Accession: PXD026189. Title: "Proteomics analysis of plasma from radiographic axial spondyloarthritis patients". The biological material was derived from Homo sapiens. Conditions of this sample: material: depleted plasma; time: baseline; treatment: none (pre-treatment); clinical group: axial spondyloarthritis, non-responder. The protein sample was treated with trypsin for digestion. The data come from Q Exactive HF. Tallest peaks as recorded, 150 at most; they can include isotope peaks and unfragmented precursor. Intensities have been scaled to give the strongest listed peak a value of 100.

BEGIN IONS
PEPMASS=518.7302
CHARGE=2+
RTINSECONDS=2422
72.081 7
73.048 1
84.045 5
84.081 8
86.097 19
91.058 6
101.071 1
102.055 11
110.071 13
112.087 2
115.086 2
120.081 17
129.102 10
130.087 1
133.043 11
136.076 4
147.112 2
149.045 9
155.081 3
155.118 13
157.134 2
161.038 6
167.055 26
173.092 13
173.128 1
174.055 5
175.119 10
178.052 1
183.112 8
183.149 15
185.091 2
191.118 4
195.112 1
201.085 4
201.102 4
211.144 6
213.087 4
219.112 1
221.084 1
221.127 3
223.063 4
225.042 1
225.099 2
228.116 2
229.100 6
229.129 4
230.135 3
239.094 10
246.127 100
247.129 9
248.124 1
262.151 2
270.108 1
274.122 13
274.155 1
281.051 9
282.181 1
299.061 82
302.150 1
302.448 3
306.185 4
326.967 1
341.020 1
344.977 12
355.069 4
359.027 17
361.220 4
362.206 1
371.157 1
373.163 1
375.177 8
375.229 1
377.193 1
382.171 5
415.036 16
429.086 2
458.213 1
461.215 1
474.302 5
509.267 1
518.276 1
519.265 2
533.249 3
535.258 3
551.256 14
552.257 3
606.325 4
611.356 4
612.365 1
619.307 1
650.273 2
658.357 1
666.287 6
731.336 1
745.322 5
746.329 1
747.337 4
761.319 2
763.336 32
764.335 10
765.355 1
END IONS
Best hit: C[+57.0215]LPDGTW[+31.9898]R (prob. 85%)
Mods: carbamidomethylation on C1 and dioxidation on W7; Theoretical neutral mass: 1035.4444 Da; Share of listed intensity explained: 36%; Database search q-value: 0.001; Source protein: Complement component C6 (C6, P13671); Observed mass: 1035.446 Da; Order not shown by the fragments: C1-L2, G5-W7
Peaks accounted for: y1+ 175.119; y4+ 551.256; y5+ 666.287; y6+ 763.336; y6++ 382.171; b2+ 274.122; y2-H2O+ 375.177; y4-H2O+ 533.249; y6-H2O+ 745.322; y6-H2O++ 373.163; a1+ 133.043; a2+ 246.127; internal PDG 270.108; internal PDGT 371.157; L/I immonium 86.097; R-NH3 immonium 112.087; a2+ M+1 247.129; y4+ M+1 552.257; y6-H2O+ M+1 746.329; y6+ M+1 764.335